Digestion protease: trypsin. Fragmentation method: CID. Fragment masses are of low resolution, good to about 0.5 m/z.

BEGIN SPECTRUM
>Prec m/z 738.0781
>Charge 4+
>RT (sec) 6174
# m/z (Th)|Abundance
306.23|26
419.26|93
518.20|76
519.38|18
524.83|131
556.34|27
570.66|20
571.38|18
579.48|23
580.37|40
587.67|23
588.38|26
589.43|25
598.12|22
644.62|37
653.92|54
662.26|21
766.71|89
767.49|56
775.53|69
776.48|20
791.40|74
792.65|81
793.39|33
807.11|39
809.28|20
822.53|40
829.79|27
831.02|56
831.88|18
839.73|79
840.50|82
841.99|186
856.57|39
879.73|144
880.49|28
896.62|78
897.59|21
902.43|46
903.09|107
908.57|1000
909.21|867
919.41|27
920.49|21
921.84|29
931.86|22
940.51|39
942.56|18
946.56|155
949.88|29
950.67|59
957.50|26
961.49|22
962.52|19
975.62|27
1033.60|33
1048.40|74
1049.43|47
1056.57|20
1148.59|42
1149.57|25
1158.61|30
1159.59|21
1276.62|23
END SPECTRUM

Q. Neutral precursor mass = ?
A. First m/z − 1.00728, then × 4: 2948.283 Da.

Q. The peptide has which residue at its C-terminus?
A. E = glutamate.

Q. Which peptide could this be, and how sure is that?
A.
1) ILSLFC[Carbamidomethyl]HESALEQDEEPAAEEEHHE | 99%

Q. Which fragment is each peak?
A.
809.28,y6
1048.40,y9 +PAA
524.83,y9^2
775.53,y13^2
896.62,y15^2 +LE
931.86,y16^2 +A
975.62,y17^2 +S
792.65,y20^3 +C[Carbamidomethyl]HE
841.99,y21^3 +F
879.73,y22^3 +L
908.57,y23^3 +S
946.56,y24^3 +L
1158.61,b10
822.53,b14^2
662.26,y5-H2O
556.34,b5-H2O
766.71,y13-H2O^2 or y13-NH3^2
1049.43,y9 M+1
1159.59,b10 M+1